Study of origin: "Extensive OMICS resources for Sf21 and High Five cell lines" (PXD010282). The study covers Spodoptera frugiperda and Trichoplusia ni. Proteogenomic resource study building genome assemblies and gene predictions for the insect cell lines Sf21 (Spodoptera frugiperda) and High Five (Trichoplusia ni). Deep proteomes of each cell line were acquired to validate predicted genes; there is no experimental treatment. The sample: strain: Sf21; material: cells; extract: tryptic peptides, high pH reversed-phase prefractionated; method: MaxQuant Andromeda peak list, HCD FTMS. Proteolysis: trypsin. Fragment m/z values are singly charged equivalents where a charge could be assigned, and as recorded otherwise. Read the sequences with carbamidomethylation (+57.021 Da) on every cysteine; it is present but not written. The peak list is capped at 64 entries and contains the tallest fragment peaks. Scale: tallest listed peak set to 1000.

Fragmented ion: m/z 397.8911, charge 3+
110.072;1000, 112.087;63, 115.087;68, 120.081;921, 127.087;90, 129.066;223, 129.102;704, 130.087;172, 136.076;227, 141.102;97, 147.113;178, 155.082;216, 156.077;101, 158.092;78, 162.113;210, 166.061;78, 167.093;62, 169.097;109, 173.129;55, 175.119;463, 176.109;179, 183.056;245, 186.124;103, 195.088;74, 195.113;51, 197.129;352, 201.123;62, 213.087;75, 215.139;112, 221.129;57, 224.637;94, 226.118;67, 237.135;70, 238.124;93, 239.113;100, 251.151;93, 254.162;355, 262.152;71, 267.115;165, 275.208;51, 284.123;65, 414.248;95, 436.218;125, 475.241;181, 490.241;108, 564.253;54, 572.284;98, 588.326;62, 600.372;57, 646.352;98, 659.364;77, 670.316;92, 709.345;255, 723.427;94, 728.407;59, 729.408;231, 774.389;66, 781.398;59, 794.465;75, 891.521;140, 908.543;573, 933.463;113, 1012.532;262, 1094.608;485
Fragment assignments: 112.087 = immonium R-NH3, 127.087 = a2, 155.082 = b2, 158.092 = y1-NH3, 175.119 = y1, 226.118 = int PAG, 284.123 = b3, 414.248 = y4, 723.427 = y7-NH3, 794.465 = y8-NH3, 891.521 = y9-NH3, 908.543 = y9, 1094.608 = y11
ID: PGEPAGLRPAAR
P(correct): 75%
Competing matches: something unlisted (prob. 25%)
Precursor neutral mass: 1190.651 Da